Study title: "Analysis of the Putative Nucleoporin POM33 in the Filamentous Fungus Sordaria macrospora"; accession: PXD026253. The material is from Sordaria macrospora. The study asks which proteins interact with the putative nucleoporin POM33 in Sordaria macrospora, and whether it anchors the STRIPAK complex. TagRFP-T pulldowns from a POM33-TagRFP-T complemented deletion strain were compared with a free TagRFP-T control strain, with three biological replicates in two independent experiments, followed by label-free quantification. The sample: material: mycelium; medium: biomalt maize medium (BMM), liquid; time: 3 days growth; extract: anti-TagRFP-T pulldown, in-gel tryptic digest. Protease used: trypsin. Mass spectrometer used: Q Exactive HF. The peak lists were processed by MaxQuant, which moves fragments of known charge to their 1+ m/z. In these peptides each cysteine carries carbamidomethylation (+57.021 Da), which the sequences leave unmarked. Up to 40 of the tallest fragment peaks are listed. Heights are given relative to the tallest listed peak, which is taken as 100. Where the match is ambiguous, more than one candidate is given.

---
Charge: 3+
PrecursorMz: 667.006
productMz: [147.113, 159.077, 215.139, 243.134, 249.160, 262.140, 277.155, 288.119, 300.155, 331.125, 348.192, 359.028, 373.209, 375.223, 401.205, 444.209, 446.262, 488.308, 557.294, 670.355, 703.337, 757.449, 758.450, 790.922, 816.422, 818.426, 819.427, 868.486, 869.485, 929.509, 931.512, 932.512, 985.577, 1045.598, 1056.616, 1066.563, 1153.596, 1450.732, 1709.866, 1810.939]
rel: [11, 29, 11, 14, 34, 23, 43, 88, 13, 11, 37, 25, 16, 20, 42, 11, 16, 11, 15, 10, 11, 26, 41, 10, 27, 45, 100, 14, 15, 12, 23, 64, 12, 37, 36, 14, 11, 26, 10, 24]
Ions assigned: 703.34: y6+, 816.42: y7+, 929.51: y8+, 1066.56: y9+, 1153.60: y10+, 670.36: y12++, 790.92: y14++, 1709.87: y15+, 1810.94: y16+, 1450.73: y13-NH3+, 262.14: a3+
Peptide candidates:
* STTEIQSVSHIIEENGVR, probability 0.99
Mods: none | Chemical formula: C83H139N25O32 | Calculated monoisotopic mass: 1998.0018 Da | Protein's organism: Sordaria macrospora | Neutral mass: 1997.996 Da